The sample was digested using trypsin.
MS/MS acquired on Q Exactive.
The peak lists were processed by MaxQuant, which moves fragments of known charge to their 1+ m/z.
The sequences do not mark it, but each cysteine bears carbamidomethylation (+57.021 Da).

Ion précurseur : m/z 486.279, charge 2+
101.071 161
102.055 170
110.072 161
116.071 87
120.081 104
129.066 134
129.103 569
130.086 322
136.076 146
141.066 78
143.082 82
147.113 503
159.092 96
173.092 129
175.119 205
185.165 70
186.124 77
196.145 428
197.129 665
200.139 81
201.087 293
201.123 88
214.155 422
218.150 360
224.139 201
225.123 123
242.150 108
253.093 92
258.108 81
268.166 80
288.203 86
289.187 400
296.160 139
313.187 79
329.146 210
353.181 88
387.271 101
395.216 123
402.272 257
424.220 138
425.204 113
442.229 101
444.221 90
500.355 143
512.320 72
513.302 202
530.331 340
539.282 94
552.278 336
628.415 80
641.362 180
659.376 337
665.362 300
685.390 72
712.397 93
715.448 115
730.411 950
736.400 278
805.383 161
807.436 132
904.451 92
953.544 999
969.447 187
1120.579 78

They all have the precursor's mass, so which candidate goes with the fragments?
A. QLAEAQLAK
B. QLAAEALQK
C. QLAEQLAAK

Option C, QLAEQLAAK.

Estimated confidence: 99%
Fragment assignments:
| m/z | ion |
|---|---|
| 147.113 | y1 |
| 218.150 | y2 |
| 289.187 | y3 |
| 402.272 | y4 |
| 530.331 | y5 |
| 659.376 | y6 |
| 730.411 | y7 |
| 242.150 | b2 |
| 313.187 | b3 |
| 442.229 | b4 |
| 129.103 | y1-H2O |
| 130.086 | y1-NH3 |
| 200.139 | y2-H2O |
| 201.123 | y2-NH3 |
| 513.302 | y5-NH3 |
| 641.362 | y6-H2O |
| 712.397 | y7-H2O |
| 224.139 | b2-H2O |
| 225.123 | b2-NH3 |
| 296.160 | b3-NH3 |
| 424.220 | b4-H2O |
| 425.204 | b4-NH3 |
| 552.278 | b5-H2O |
| 665.362 | b6-H2O |
| 736.400 | b7-H2O |
| 807.436 | b8-H2O |
| 101.071 | a1 |
| 214.155 | a2 |
| 143.082 | int(AA) |
| 173.092 | int(AE-CO) |
| 201.087 | int(AE) |
| 258.108 | int(EQ) |
| 329.146 | int(AEQ) |
| 102.055 | imm. E |